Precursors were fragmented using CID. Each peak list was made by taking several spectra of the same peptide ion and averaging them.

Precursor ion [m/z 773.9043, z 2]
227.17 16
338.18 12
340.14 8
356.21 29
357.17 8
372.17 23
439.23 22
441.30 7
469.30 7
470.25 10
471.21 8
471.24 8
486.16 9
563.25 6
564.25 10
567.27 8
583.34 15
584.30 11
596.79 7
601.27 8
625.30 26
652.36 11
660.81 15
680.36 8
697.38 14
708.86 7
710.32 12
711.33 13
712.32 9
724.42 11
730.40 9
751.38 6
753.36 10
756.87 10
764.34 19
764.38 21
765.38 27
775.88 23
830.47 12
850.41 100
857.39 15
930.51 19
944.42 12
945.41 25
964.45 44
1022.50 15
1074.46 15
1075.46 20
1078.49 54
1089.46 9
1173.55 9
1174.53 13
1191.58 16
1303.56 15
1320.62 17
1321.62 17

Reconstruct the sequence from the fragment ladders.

The uncharged mass of the precursor at m/z 773.9043 (2+) is 1545.794 Da.

y series (read from the C-terminus; start 19.018, water plus a proton):
y2 338.18: +319.16 = a gap that fits R + Y (order open)
y3 439.23: +101.05 = T
y4 625.30: +186.07 = W
y5 753.36: +128.06 = Q
y6 850.41: +97.05 = P
y7 964.45: +114.04 = N
y8 1078.49: +114.04 = N
y9 1191.58: +113.09 = L/I
y10 1320.62: +129.04 = E
Step from the last y ion to MH+: 226.18 = possibly L/I + L/I

We read the b series from the N-terminus, starting from a proton (1.007):
b2 227.17: +226.16 = possibly L/I + L/I
b3 356.21: +129.04 = E
b4 469.30: +113.09 = L/I
b5 583.34: +114.04 = N
b6 697.38: +114.04 = N

Sequence with mass gaps: [226.16 Da]ELNNPQWT[319.16 Da]. Each L may be isoleucine.

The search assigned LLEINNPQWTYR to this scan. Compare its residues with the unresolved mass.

226.16 Da is LL, whose residues add up to 226.168.
319.16 Da is YR, whose residues add up to 319.164.
Its calculated mass is 1545.794 Da, and the precursor gives 1545.794.

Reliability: 99%
Assigned peaks:
ion	m/z
y2	338.18
y3	439.23
y4	625.30
y5	753.36
y6	850.41
y7	964.45
y8	1078.49
y9	1191.58
y10	1320.62
y10 2+	660.81
b2	227.17
b3	356.21
b4	469.30
b5	583.34
b6	697.38
b6-NH3	680.36
a4	441.30
parent-NH3 2+	765.38
internal-EIN	357.17
internal-LEIN	470.25
internal-EINN	471.21
y10 13C	1321.62